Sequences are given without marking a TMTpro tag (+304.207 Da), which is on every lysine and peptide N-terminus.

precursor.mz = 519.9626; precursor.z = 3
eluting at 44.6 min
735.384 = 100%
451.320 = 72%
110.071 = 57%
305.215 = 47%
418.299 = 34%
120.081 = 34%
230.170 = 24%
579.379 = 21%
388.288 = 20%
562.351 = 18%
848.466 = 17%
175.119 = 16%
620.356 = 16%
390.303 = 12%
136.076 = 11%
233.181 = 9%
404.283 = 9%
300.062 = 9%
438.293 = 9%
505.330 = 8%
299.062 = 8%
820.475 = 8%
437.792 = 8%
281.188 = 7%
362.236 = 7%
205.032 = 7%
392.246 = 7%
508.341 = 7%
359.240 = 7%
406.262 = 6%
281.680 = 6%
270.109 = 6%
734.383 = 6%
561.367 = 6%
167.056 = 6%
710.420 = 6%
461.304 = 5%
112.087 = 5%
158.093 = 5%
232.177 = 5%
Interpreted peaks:
y1: 451.320
y2: 579.379
y3: 710.420
b1: 418.299
b2: 505.330
b3: 620.356
b4: 735.384
b5: 848.466
y2-18: 561.367
y2-17: 562.351
y2-17(2+): 281.680
a1: 390.303
a5: 820.475
tag ion: 305.215
Proposed sequence: ISDDLMQK
How sure: near certain
Error: -4.5 ppm
Explained intensity: 55%
Bonds covered: 7 of 7
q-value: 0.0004

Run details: Sampled organism(s): Homo sapiens. Experimental condition: strain: LNCaP; material: nuclear lysate. Protein digestion was performed with trypsin. The instrument was Orbitrap Exploris 480, and the fragmentation method was HCD.